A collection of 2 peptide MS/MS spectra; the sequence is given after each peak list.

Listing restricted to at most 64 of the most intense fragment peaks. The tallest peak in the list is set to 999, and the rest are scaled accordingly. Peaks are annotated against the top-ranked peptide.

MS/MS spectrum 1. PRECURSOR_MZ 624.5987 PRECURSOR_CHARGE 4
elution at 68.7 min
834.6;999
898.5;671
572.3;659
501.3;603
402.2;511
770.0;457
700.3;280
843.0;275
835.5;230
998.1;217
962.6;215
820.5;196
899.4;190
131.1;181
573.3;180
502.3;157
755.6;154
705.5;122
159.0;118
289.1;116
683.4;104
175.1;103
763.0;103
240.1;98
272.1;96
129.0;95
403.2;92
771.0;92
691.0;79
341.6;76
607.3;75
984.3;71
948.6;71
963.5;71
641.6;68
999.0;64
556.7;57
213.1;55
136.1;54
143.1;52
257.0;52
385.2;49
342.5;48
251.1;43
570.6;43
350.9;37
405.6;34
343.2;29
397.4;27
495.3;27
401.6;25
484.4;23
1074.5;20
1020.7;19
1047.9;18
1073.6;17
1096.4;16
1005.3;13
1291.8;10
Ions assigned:
  175.1 y1 +R
  289.1 y2 +N
  402.2 y3 +L
  501.3 y4 +V
  251.1 y4^2+
  572.3 y5 +A
  700.3 y6 +Q
  350.9 y6^2+
  159.0 b2 +SA
  272.1 b3 +L
  343.2 b4 +A
  705.5 b13^2+
  770.0 b14^2+ +E
  834.6 b15^2+ +E
  898.5 b16^2+ +Q
  962.6 b17^2+ +Q
  998.1 b18^2+ +A
  385.2 y3-NH3
  683.4 y6-NH3
  755.6 y13-H2O^2+
  131.1 a2
  403.2 y3 isotope
  502.3 y4 isotope
  573.3 y5 isotope
Proposed peptide: SALADVVRRLNITEEQQAVLNR
Certainty: very high
Modified residues: none; Theoretical neutral mass: 2494.3616 Da; Backbone bonds with an ion: 12 of 21

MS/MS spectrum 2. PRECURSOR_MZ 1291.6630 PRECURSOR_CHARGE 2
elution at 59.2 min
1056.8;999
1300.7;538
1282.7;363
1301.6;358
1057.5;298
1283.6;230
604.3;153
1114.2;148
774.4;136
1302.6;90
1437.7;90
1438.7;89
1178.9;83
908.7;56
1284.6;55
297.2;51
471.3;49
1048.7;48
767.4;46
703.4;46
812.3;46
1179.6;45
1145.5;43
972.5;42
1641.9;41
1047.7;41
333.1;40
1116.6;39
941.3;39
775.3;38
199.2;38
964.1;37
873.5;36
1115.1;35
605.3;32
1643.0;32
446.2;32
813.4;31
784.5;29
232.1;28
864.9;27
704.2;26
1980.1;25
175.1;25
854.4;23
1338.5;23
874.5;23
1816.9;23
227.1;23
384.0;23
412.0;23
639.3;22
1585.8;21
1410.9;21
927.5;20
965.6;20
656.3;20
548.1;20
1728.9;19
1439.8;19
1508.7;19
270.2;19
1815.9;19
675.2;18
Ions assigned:
  175.1 y1 +R
  232.1 y2 +G
  333.1 y3 +T
  446.2 y4 +L
  604.3 y6 +GT
  703.4 y7 +V
  774.4 y8 +A
  873.5 y9 +V
  972.5 y10 +V
  1116.6 y12 +GS
  1300.7 y14 +PS
  1437.7 y15 +H
  1641.9 y17 +GF
  1728.9 y18 +S
  864.9 y18^2+
  1815.9 y19 +S
  1056.8 y22^2+ +PAQ
  1114.2 y23^2+ +D
  1178.9 y24^2+ +E
  227.1 b2 +II
  471.3 b4 +ED
  639.3 b6 +PA
  767.4 b7 +Q
  854.4 b8 +S
  941.3 b9 +S
  1145.5 b11 +GF
  1047.7 y22-H2O^2+
  199.2 a2
  1282.7 precursor-H2O^2+
  605.3 y6 isotope
  704.2 y7 isotope
  775.3 y8 isotope
  874.5 y9 isotope
  1301.6 y14 isotope
  1438.7 y15 isotope
  1643.0 y17 isotope
  1816.9 y19 isotope
Proposed peptide: IIEDPAQSSGFHPSGSVVAVGTLTGR
Certainty: very high
Modified residues: none; Theoretical neutral mass: 2581.3136 Da; Backbone bonds with an ion: 19 of 25

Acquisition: The sample analysed here came from Mus musculus. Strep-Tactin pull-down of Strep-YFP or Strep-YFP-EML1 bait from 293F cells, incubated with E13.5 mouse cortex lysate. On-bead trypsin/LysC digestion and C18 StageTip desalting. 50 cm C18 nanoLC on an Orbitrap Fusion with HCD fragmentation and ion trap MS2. The digestion used trypsin. Fragmentation by HCD; spectra measured on Orbitrap Fusion. Low-resolution MS/MS; allow 0.5 m/z on fragment masses.